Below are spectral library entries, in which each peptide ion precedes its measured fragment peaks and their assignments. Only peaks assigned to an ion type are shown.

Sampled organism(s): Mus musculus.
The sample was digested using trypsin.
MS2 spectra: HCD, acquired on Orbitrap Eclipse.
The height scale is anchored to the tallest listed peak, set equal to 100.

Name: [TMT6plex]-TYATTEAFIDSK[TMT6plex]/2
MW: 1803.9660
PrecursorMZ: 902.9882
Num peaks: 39
120.081 8 imm(F)
136.076 8 imm(Y)
185.092 4 internal TT-H2O
201.087 2 internal EA
203.102 2 internal TT
207.112 2 internal YA-CO
219.113 2 internal AF
230.170 100 whole tag
231.097 3 internal TE
235.107 2 internal YA
302.134 4 internal TEA
303.223 19 a1
331.217 35 b1
376.275 14 y1
403.182 2 internal ATTE
463.307 35 y2
466.286 13 a2
476.270 4 b2-H2O
494.280 22 b2
537.323 8 a3
565.318 23 b3
578.334 8 y3
638.370 5 a4
648.354 4 b4-H2O
666.365 13 b4
691.418 5 y4
739.417 3 a5
749.402 6 b5-H2O
767.412 7 b5
838.485 5 y5
868.459 6 a6
878.444 5 b6-H2O
896.454 19 b6
909.522 4 y6
939.497 2 a7
967.491 11 b7
1086.563 4 a8
1114.557 3 b8
1139.608 2 y8
Posterior probability: 0.99